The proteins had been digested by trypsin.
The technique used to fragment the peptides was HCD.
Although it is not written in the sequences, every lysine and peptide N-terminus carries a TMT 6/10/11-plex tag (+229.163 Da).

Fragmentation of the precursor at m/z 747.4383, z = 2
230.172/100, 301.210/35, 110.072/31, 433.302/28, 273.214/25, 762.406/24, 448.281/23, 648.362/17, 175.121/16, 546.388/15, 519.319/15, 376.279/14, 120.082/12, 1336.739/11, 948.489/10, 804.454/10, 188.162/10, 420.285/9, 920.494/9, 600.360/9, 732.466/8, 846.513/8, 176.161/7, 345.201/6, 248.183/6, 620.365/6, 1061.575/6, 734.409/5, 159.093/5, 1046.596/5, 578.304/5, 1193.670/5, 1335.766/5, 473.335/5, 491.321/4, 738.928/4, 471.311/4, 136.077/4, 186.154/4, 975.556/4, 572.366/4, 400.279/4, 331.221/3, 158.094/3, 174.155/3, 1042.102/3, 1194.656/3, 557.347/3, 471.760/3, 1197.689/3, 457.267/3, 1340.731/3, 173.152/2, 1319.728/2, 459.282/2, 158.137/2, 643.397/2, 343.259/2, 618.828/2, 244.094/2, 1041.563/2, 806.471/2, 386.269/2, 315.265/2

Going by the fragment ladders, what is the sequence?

A precursor at m/z 747.4383 with charge 2+ means a neutral mass of 1492.862 Da.

In the y series, reading runs from the C-terminus and begins at water plus a proton (19.018):
y1 376.279: +357.261 = K(+229.16)
y2 433.302: +57.023 = G
y3 546.388: +113.086 = L/I
y4 732.466: +186.078 = W
y5 846.513: +114.047 = N
y6 975.556: +129.043 = E
y7 1046.596: +71.040 = A
y8 1193.670: +147.074 = F
Spacing between the final y ion and MH+: 300.20 = A with the terminal +229.16

b-ion series, N-terminus onward, starting at 1.007 (a proton):
b1 301.210: +300.203 = A with the terminal +229.16
b2 448.281: +147.071 = F
b3 519.319: +71.038 = A
b4 648.362: +129.043 = E
b5 762.406: +114.044 = N
b6 948.489: +186.083 = W
b7 1061.575: +113.086 = L/I
Whole peptide (MH+, less water) minus the last b ion: 414.28 = tentatively G + K(+229.16), order unknown

The matching sequence is AFAENWLGK, which has a calculated mass of 1492.844 Da. The steps do not tell L from I, so the letters chosen there are not shown by the ladders.

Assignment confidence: 0.99
What each peak is: 230.17 [intact tag] | 301.21 [b1+] | 433.30 [y2+] | 273.21 [a1+] | 762.41 [b5+] | 448.28 [b2+] | 648.36 [b4+] | 546.39 [y3+] | 519.32 [b3+] | 376.28 [y1+] | 120.08 [imm F] | 948.49 [b6+] | 420.29 [a2+] | 920.49 [a6+] | 732.47 [y4+] | 846.51 [y5+] | 620.37 [a4+] | 1061.58 [b7+] | 734.41 [a5+] | 159.09 [imm W] | 1046.60 [y7+] | 1193.67 [y8+] | 491.32 [a3+] | 738.93 [parent-NH3++] | 975.56 [y6+] | 244.09 [internal EN]